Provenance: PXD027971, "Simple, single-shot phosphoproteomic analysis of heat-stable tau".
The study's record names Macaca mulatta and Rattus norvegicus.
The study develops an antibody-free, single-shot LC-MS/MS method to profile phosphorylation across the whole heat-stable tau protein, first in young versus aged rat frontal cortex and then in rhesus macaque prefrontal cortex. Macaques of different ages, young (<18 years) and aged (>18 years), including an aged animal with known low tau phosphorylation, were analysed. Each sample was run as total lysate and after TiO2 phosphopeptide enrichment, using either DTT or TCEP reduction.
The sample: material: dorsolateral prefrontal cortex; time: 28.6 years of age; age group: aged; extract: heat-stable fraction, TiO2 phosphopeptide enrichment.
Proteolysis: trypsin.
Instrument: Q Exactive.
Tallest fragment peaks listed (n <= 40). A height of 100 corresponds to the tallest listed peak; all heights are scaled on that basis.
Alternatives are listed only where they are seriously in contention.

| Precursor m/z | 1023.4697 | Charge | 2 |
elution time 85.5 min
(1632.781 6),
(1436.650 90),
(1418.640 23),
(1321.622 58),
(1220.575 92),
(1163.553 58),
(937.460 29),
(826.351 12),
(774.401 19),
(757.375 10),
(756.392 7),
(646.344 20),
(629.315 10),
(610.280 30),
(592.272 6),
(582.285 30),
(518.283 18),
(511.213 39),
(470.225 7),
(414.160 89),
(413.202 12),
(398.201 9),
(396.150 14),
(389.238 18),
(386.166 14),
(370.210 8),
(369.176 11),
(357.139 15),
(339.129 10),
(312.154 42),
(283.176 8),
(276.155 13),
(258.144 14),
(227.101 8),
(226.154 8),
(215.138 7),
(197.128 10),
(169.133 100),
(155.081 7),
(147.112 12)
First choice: [Gln->pyro-Glu]-QTSGGPVDTGPEYQQELEK (confidence 99%)
Molecular formula: C87H132N22O35
Precursor mass error: +1.1 ppm
Backbone bonds with an ion: 14 of 18
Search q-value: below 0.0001
Measured neutral mass: 2044.925 Da
Order not shown by the fragments: Q1-G4, P11-E12
Peak assignments:
147.11 → y1
155.08 → int(GP)
169.13 → int(PV-CO)
197.13 → int(PV)
227.10 → int(PE)
258.14 → y2-H2O
276.16 → y2
312.15 → int(PVD)
339.13 → b4-H2O
357.14 → b4
369.18 → int(GPVD)
386.17 → a5
389.24 → y3
396.15 → b5-H2O
413.20 → int(PVDT)
414.16 → b5
470.23 → int(PVDTG)
511.21 → b6
518.28 → y4
582.29 → y9(2+)
592.27 → b7-H2O
610.28 → b7
629.32 → y5-NH3
646.34 → y5
756.39 → y6-H2O
757.38 → y6-NH3
774.40 → y6
826.35 → b9
937.46 → y7
1163.55 → y9
1220.58 → y10
1321.62 → y11
1418.64 → y12-H2O
1436.65 → y12
1632.78 → y14